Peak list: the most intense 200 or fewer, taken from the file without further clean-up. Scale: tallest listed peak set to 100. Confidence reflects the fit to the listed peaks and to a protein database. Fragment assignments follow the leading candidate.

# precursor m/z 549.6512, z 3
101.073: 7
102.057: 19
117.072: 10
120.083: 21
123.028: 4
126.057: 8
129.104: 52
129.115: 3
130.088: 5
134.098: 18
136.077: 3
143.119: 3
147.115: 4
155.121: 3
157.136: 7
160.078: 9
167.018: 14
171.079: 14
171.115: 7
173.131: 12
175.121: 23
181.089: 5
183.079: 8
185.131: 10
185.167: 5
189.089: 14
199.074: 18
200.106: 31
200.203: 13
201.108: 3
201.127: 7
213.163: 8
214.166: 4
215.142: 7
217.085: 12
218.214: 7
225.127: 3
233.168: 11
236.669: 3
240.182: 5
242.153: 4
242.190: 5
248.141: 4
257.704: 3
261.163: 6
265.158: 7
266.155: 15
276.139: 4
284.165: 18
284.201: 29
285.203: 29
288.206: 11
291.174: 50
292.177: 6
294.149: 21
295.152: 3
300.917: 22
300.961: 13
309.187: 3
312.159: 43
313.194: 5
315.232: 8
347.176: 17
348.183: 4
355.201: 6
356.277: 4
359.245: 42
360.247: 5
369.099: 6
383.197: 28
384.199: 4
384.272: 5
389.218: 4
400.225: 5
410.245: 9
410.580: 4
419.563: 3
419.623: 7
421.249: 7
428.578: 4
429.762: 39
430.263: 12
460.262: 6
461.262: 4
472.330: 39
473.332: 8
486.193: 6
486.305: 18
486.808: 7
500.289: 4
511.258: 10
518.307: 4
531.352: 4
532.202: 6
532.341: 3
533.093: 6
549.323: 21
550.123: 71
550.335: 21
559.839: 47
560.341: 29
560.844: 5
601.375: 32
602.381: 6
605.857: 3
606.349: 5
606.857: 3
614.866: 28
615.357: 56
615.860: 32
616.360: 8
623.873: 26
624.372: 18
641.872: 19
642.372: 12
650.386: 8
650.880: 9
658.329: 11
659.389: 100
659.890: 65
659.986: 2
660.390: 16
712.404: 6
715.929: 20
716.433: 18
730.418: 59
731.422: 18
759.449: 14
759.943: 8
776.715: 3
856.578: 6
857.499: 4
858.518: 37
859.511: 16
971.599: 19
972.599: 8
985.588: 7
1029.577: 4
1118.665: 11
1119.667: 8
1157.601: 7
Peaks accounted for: Q immonium at 101.073, a1 at 102.057, F immonium at 120.083, R immonium at 129.115, internal IA-CO at 157.136, internal SI-CO at 173.131, y1 at 175.121, internal IA at 185.131, a2 at 189.089, b2-H2O at 199.074, internal AQ at 200.106, internal AQ+i at 201.108, internal SI at 201.127, b2 at 217.085, internal FL-CO at 233.168, y4²⁺ at 236.669, internal LK at 242.190, internal QF-CO at 248.141, internal FL at 261.163, internal QF at 276.139, y2 at 288.206, b3-H2O at 312.159, internal AQF at 347.176, internal AQF+i at 348.183, y3 at 359.245, y3+i at 360.247, b4-H2O at 383.197, b4-H2O+i at 384.199, internal SIAQ at 400.225, y7-NH3²⁺ at 421.249, y7²⁺ at 429.762, y7²⁺+i at 430.263, internal IAQF at 460.262, internal IAQF+i at 461.262, y4 at 472.330, y4+i at 473.332, y8²⁺ at 486.305, y8²⁺+i at 486.808, b5-H2O at 511.258, internal FLKE at 518.307, y9²⁺ at 559.839, y9²⁺+i at 560.341, y9²⁺+2i at 560.844, y5 at 601.375, y5+i at 602.381, y10-H2O²⁺ at 614.866, y10-NH3²⁺ at 615.357, y10-NH3²⁺+i at 615.860, y10-NH3²⁺+2i at 616.360, y10²⁺ at 623.873, y10²⁺+i at 624.372, y11-H2O²⁺ at 650.386, y11-NH3²⁺ at 650.880, b6-H2O at 658.329, y11²⁺ at 659.389, y11²⁺+i at 659.890, y11²⁺+2i at 660.390, y6-H2O at 712.404, y12²⁺ at 715.929, y12²⁺+i at 716.433, y6 at 730.418, y6+i at 731.422, y13²⁺ at 759.449, y7 at 858.518, y8 at 971.599, y8+i at 972.599, y9 at 1118.665, y9+i at 1119.667, b10-H2O at 1157.601
Sequence: ESIAQFLKEEIAIR, confident, 99%
Mods: none | Calculated mass: 1645.9039 Da | Intensity explained: 63% | Cleavages seen: 13 of 13 | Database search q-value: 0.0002 | Protein match: Cation:proton antiporter (RAK27_03795, A0AAW9JQL1) | Taxon: Carnobacterium maltaromaticum

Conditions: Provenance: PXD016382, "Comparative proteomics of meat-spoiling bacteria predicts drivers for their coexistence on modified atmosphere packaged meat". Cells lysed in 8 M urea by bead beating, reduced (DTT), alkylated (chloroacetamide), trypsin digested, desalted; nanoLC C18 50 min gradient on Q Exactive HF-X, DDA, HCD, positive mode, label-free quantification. The protease here was trypsin. Acquired on Q Exactive HF-X with HCD.